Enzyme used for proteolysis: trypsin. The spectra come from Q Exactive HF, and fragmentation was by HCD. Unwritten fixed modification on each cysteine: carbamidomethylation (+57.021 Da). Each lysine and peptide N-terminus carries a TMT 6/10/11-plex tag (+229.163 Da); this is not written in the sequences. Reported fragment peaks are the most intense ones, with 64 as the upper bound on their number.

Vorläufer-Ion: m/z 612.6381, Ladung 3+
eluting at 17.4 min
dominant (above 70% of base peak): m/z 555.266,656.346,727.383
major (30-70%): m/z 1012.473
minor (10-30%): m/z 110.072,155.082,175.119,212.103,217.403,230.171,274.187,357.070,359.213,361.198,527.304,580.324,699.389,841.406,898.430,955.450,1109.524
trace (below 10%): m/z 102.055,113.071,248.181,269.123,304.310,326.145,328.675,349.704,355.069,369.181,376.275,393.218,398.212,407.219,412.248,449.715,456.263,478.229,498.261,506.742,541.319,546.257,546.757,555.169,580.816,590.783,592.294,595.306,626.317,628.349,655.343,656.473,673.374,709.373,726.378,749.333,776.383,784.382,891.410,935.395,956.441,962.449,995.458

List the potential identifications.
EPAEAPGGGGGTQHWR
Certainty: firm

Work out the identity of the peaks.
175.119 y1; 361.198 y2; 498.261 y3; 626.317 y4; 784.382 y6; 841.406 y7; 898.430 y8; 449.715 y8++; 955.450 y9; 478.229 y9++; 1012.473 y10; 506.742 y10++; 555.266 y11++; 590.783 y12++; 359.213 b1; 456.263 b2; 527.304 b3; 656.346 b4; 727.383 b5; 546.257 y11-H2O++; 546.757 y11-NH3++; 709.373 b5-H2O; 628.349 a4; 699.389 a5; 155.082 int(PG); 212.103 int(PGG); 269.123 int(PGGG); 326.145 int(PGGGG); 102.055 E immonium; 110.072 H immonium; 230.171 cleaved tag

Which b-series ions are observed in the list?
b1, b2, b3, b4 and b5.

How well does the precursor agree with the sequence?
Calculated m/z 612.6377 implies an error of +0.6 ppm.

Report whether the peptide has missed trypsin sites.
Missed sites: 0.